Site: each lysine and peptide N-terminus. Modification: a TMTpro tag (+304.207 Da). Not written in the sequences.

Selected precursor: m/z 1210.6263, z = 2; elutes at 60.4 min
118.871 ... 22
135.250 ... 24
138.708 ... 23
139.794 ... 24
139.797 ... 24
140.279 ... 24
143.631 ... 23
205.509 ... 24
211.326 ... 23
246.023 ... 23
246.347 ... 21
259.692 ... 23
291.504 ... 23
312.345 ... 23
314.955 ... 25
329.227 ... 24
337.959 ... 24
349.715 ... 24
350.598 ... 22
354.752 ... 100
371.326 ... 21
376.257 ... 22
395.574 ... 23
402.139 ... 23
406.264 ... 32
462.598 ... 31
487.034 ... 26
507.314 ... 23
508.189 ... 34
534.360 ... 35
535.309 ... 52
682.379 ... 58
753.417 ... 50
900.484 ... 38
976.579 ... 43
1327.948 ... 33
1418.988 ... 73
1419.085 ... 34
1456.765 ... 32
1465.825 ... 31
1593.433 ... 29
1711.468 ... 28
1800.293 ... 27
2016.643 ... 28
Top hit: TEFAFTTYDNQSIM[+15.9949]K (90%)
Modified residues: oxidation on M14
Elemental formula: C96[13C]14H168N20[15N]4O34S
Calculated monoisotopic mass: 2419.2227 Da
Precursor mass error: +6.4 ppm
Intensity explained: 27%
Bond coverage: 5 of 14
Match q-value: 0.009
From protein: Collagen alpha-5(VI) chain (Col6a5, A6H584)
Species: Mus musculus
Order taken from the database: T6-K15
Peak labels:
406.264	b1+
507.314	a2+
534.360	y2-CH4SO+
535.309	b2+
682.379	b3+
753.417	b4+
900.484	b5+
976.579	y6-CH4SO+
1456.765	y10-CH4SO+

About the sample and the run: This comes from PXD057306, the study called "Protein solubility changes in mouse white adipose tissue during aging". This sample is of Mus musculus origin. Recorded for this sample: run type: fraction series; material: white adipose tissue; fraction: basic pH reverse phase fraction 34. Digest: trypsin. Fragment spectra were generated by HCD and measured on Q Exactive HF.